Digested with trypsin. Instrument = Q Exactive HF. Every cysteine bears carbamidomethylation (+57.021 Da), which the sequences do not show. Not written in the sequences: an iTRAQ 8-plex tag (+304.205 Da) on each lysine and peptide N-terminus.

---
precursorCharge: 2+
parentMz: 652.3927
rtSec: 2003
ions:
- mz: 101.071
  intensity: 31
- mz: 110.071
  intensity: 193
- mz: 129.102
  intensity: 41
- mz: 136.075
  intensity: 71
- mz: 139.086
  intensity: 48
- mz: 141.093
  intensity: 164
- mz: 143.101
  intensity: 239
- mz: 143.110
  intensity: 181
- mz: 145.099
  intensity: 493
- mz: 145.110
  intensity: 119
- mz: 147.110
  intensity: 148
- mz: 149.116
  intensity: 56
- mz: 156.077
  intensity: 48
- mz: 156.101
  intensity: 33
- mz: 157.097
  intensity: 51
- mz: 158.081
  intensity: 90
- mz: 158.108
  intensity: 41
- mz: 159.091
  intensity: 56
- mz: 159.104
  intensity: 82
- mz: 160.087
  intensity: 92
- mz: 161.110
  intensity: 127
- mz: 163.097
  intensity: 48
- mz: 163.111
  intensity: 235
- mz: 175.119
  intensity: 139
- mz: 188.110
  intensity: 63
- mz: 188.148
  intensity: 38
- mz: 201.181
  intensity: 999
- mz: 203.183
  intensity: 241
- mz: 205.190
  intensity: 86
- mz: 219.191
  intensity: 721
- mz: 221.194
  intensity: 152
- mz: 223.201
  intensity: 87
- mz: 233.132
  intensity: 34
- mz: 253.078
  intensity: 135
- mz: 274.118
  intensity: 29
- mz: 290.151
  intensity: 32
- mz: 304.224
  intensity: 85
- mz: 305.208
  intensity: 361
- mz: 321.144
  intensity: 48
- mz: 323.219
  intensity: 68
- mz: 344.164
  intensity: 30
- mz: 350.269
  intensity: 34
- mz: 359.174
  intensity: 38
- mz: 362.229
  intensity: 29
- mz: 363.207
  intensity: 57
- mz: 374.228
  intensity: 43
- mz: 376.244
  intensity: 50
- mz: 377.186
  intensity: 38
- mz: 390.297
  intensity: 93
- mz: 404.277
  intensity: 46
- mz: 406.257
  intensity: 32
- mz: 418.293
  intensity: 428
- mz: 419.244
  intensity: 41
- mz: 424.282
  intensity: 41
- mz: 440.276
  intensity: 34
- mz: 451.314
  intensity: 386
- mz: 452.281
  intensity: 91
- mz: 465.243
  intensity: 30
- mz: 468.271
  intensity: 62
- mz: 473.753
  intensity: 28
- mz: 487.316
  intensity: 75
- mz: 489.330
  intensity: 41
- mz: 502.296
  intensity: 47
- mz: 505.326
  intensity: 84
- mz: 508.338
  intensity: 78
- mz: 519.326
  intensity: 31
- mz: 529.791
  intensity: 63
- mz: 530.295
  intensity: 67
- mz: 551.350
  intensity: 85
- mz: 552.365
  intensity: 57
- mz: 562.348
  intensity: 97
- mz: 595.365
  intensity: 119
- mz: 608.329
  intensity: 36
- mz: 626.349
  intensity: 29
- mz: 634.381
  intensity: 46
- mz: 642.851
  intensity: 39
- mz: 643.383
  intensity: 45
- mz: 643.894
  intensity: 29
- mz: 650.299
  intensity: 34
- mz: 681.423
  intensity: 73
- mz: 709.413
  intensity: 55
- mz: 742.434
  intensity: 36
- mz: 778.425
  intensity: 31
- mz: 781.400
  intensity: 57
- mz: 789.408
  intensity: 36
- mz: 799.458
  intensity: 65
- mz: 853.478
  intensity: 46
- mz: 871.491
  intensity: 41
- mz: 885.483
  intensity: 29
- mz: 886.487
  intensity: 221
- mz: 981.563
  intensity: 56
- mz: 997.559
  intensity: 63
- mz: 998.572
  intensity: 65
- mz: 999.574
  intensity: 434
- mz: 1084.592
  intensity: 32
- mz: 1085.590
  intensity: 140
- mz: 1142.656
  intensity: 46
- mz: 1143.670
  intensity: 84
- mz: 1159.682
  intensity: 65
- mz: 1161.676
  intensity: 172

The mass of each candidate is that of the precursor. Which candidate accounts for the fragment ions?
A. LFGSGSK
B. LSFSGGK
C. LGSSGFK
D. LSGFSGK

(D)

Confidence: 0.99
Peak labels:
* 305.21 = cleaved tag
* 363.21 = y4-NH3 2+
* 390.30 = a1
* 418.29 = b1
* 451.31 = y1
* 487.32 = b2-H2O
* 505.33 = b2
* 508.34 = y2
* 562.35 = b3
* 595.37 = y3
* 643.38 = p-H2O 2+
* 681.42 = a4
* 709.41 = b4
* 742.43 = y4
* 778.43 = b5-H2O
* 799.46 = y5
* 853.48 = b6
* 886.49 = y6